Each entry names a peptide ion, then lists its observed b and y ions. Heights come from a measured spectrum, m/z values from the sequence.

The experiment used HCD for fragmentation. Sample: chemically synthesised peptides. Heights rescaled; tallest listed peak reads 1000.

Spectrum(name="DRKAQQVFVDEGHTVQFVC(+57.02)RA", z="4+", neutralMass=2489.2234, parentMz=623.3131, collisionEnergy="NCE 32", msms={
    832.896: (1000, "y14++"),
    780.382: (908, "y6"),
    652.324: (800, "y5"),
    759.362: (646, "y13++"),
    709.828: (569, "y12++"),
    980.498: (508, "y8"),
    879.451: (492, "y7"),
    400.230: (446, "b3"),
    413.730: (400, "b7++"),
    599.326: (323, "b5"),
    537.934: (308, "b14+++"),
    406.187: (277, "y3"),
    505.255: (261, "y4"),
    559.282: (215, "y9++"),
    594.312: (215, "b10++"),
    826.453: (215, "b7"),
    882.430: (215, "y15++"),
    487.264: (200, "b8++"),
    504.251: (200, "b13+++"),
    727.385: (200, "b6"),
    587.793: (185, "y10++"),
    300.167: (169, "b5++"),
    364.196: (154, "b6++"),
    272.135: (138, "b2"),
    687.344: (138, "b12++"),
    613.643: (108, "b16+++"),
    471.267: (92, "b4"),
    536.799: (77, "b9++"),
    246.156: (62, "y2"),
    973.521: (62, "b8"),
    1174.579: (62, "y10"),
    243.133: (46, "b6+++"),
    570.957: (46, "b15+++"),
    919.961: (46, "b16++"),
    1117.557: (46, "y9"),
    390.695: (31, "y6++")
})

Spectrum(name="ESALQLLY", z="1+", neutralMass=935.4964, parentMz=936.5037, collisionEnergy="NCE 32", msms={
    288.119: (1000, "b3"),
    642.346: (470, "b6"),
    401.203: (430, "b4"),
    529.262: (430, "b5"),
    295.165: (130, "y2"),
    182.081: (90, "y1"),
    217.082: (70, "b2"),
    755.430: (50, "b7"),
    408.249: (30, "y3")
})

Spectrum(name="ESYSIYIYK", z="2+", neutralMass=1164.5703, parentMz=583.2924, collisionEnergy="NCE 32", msms={
    586.324: (1000, "y4"),
    310.176: (740, "y2"),
    786.440: (440, "y6"),
    699.408: (260, "y5"),
    147.113: (210, "y1"),
    423.260: (210, "y3"),
    949.503: (180, "y7"),
    217.082: (100, "b2"),
    1036.535: (60, "y8"),
    380.145: (20, "b3"),
    467.177: (20, "b4"),
    475.255: (20, "y7++")
})

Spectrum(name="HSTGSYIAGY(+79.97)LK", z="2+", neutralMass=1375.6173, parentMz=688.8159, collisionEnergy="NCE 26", msms={
    225.098: (1000, "b2"),
    1152.534: (930, "y10"),
    1239.566: (680, "y11"),
    631.285: (460, "y5"),
    1051.486: (380, "y9"),
    560.248: (350, "y4"),
    746.347: (290, "b7"),
    1117.435: (260, "b10"),
    260.197: (240, "y2"),
    744.369: (220, "y6"),
    817.384: (220, "b8"),
    147.113: (190, "y1"),
    1230.519: (180, "b11"),
    633.263: (140, "b6"),
    503.227: (130, "y3"),
    874.405: (110, "b9"),
    907.432: (110, "y7"),
    994.465: (110, "y8"),
    470.199: (70, "b5"),
    326.146: (60, "b3"),
    559.221: (60, "b10++"),
    620.286: (60, "y11++"),
    383.167: (30, "b4")
})

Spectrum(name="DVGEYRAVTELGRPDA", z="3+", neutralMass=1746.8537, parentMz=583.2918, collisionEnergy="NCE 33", msms={
    767.386: (1000, "y14++"),
    674.354: (220, "y12++"),
    215.103: (130, "b2"),
    515.257: (130, "y5"),
    628.341: (100, "y6"),
    858.432: (70, "y8"),
    302.135: (50, "y3"),
    738.876: (50, "y13++"),
    757.384: (50, "y7"),
    791.368: (30, "b7"),
    272.124: (20, "b3"),
    890.437: (20, "b8"),
    1120.527: (20, "b10"),
    592.823: (10, "y11++"),
    723.870: (10, "b13++"),
    1028.537: (10, "y10")
})

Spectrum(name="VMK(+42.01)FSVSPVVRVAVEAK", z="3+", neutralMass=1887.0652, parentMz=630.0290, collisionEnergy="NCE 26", msms={
    744.433: (1000, "y14++"),
    670.898: (640, "y13++"),
    829.485: (620, "y15++"),
    401.222: (300, "b3"),
    577.848: (160, "y11++"),
    627.382: (100, "y12++"),
    218.150: (80, "y2"),
    231.116: (70, "b2"),
    147.113: (50, "y1"),
    534.332: (50, "y10++"),
    895.006: (40, "y16++"),
    548.290: (20, "b4"),
    772.468: (20, "y7"),
    1154.689: (20, "y11"),
    347.193: (10, "y3")
})

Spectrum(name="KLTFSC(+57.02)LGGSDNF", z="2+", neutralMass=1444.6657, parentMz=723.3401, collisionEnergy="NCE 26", msms={
    850.449: (1000, "b7"),
    280.129: (530, "y2"),
    1166.551: (500, "b11"),
    490.302: (460, "b4"),
    596.231: (440, "y6"),
    907.471: (420, "b8"),
    640.801: (380, "b12++"),
    166.086: (360, "y1"),
    343.234: (350, "b3"),
    737.365: (290, "b6"),
    964.492: (280, "b9"),
    583.779: (260, "b11++"),
    242.186: (250, "b2"),
    1051.524: (250, "b10"),
    577.334: (230, "b5"),
    709.315: (180, "y7"),
    1280.594: (150, "b12"),
    395.156: (130, "y3"),
    956.378: (130, "y9"),
    539.210: (110, "y5"),
    869.346: (110, "y8"),
    482.188: (90, "y4"),
    526.266: (70, "b10++"),
    1103.446: (70, "y10"),
    1204.494: (50, "y11"),
    482.750: (40, "b9++"),
    454.239: (30, "b8++")
})

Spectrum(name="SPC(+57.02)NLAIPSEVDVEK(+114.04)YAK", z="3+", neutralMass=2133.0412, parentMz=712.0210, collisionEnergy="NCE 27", msms={
    689.846: (1000, "y11++"),
    756.371: (770, "b7"),
    966.489: (650, "y7"),
    643.287: (490, "b6"),
    752.394: (360, "y5"),
    1065.557: (250, "y8"),
    851.462: (240, "y6"),
    1378.685: (200, "y11"),
    572.250: (170, "b5"),
    623.351: (170, "y4"),
    1281.632: (140, "y10"),
    1069.498: (130, "b10"),
    381.213: (110, "y3"),
    185.092: (100, "b2"),
    1194.600: (90, "y9"),
    147.113: (80, "y1"),
    533.282: (70, "y8++"),
    746.388: (70, "y12++"),
    218.150: (60, "y2"),
    426.235: (50, "y6++"),
    641.320: (50, "y10++"),
    1283.594: (50, "b12"),
    459.166: (40, "b4"),
    483.748: (40, "y7++"),
    940.456: (30, "b9"),
    345.123: (20, "b3"),
    597.804: (20, "y9++"),
    781.907: (20, "y13++"),
    877.425: (20, "b15++"),
    1168.567: (20, "b11")
})

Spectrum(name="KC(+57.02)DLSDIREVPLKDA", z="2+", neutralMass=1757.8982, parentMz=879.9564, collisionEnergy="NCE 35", msms={
    333.177: (1000, "y3"),
    1040.610: (788, "y9"),
    543.314: (515, "y5"),
    1216.599: (394, "b10"),
    289.133: (333, "b2"),
    657.330: (333, "b11++"),
    719.303: (273, "b6"),
    1117.531: (273, "b9"),
    1242.669: (242, "y11"),
    713.872: (212, "b12++"),
    777.919: (212, "b13++"),
    608.803: (182, "b10++"),
    835.433: (182, "b14++"),
    1426.736: (182, "b12"),
    404.160: (151, "b3"),
    927.526: (121, "y8")
})